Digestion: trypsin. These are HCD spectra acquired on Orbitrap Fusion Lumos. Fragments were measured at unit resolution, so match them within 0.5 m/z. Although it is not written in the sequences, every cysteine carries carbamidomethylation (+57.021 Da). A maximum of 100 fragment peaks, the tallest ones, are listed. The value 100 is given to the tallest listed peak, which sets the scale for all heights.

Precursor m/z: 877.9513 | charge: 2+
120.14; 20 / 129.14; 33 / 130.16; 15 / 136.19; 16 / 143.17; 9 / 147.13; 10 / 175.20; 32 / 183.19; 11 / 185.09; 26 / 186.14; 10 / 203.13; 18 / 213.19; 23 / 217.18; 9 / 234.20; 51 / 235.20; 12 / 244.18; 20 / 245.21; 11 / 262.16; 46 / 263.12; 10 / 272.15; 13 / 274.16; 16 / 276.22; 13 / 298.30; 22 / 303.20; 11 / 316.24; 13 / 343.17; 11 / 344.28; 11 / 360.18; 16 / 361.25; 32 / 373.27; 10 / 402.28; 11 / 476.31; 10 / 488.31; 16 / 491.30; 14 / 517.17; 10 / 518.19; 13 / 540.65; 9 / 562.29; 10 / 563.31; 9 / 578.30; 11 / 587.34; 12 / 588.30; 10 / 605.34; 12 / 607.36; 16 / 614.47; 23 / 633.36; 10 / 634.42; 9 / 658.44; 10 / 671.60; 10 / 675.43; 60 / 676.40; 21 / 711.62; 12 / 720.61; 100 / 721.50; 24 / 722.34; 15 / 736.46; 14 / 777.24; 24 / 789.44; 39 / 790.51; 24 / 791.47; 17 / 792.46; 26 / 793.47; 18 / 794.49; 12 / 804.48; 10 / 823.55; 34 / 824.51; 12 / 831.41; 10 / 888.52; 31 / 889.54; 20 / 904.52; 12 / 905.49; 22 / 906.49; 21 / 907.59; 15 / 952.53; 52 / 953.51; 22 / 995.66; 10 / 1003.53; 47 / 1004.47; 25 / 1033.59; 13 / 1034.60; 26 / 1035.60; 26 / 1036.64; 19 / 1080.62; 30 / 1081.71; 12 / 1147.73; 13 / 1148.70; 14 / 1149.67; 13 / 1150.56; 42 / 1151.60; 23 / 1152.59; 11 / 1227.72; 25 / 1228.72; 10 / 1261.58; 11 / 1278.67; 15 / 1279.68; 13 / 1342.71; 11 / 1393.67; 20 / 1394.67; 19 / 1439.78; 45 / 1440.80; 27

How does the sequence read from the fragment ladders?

Precursor m/z 877.9513 at 2+ works out to 1753.888 Da neutral mass.

Start at 19.018 (water plus a proton) and follow the y series from the C-terminus:
y2 274.16: +255.14 = possibly R + V
y3 373.27: +99.11 = V
y5 607.36: +234.09 = possibly A + Y, or F + S, or H + P, or M(+15.99) + S
y6 736.46: +129.10 = E
y7 823.55: +87.09 = S
y8 952.53: +128.98 = E
y9 1080.62: +128.09 = K/Q
y10 1227.72: +147.10 = F
y11 1342.71: +114.99 = D
y12 1439.78: +97.07 = P
MH+ minus the last y ion: 315.12 = possibly E + W

b series, read from the N-terminus, starting from a proton (1.007):
b2 203.13: +202.12 = possibly A + M, or D + S, or T + T
b3 316.24: +113.11 = L/I
b? 675.43: +359.19 = an unresolved gap
b? 1148.70: +473.27 = an unresolved gap

These singly charged ions give only part of the sequence: {202.12}LPDF(K/Q)ESE{234.09}V{255.14}. Read L as L or I.

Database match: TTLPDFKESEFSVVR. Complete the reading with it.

Gap 202.12 -> TT (202.095)
Gap 234.09 -> FS (234.100)
Gap 255.14 -> VR (255.170)
Its calculated mass is 1753.889 Da, and the precursor gives 1753.888.

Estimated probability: 0.99
Interpreted peaks: 720.61 [y12++]; 675.43 [b6]; 952.53 [y8]; 1439.78 [y12]; 823.55 [y7]; 175.20 [y1 or a2]; 1080.62 [y9]; 1440.80 [y12 M+1]; 185.09 [b2-H2O]; 1227.72 [y10]; 614.47 [y10++]; 298.30 [b3-H2O]; 953.51 [y8 M+1]; 676.40 [b6 M+1]; 120.14 [F immonium]; 203.13 [b2]; 607.36 [y5]; 274.16 [y2]; 1278.67 [b11-NH3]; 1148.70 [b10]; 736.46 [y6]; 316.24 [b3]; 1279.68 [b11-NH3 M+1]; 824.51 [y7 M+1]; 1081.71 [y9 M+1]; 1342.71 [y11]; 1228.72 [y10 M+1]; 373.27 [y3]